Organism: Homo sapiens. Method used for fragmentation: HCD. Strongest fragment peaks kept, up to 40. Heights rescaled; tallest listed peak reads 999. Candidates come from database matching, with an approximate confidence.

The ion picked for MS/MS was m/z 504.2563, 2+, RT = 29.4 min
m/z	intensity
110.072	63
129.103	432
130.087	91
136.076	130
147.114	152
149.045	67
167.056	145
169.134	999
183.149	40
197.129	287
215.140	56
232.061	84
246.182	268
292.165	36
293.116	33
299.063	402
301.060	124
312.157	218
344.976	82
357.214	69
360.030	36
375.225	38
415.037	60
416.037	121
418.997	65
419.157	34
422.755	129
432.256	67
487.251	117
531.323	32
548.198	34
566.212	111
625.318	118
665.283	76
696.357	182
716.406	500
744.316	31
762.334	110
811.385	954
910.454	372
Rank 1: PVDASYEVK
Certainty: near certain
Calculated monoisotopic mass: 1006.4971 Da
Share of listed intensity explained: 64%
Cleavages seen: 7 of 8
Source protein: Bifunctional 3'-phosphoadenosine 5'-phosphosulfate synthase 1 (PAPSS1, O43252)
Position in protein: 227-235
Neutral mass: 1006.498 Da
Marked peaks: a2 at 169.134; y7 at 811.385; y1-H2O at 129.103; y8 at 910.454; b2 at 197.129; y2 at 246.182; b3 at 312.157; y6 at 696.357; y1 at 147.114; imm. Y at 136.076; y5 at 625.318; b7 at 762.334; y1-NH3 at 130.087; y3-H2O at 357.214; y3 at 375.225; internal YE at 293.116; b7-H2O at 744.316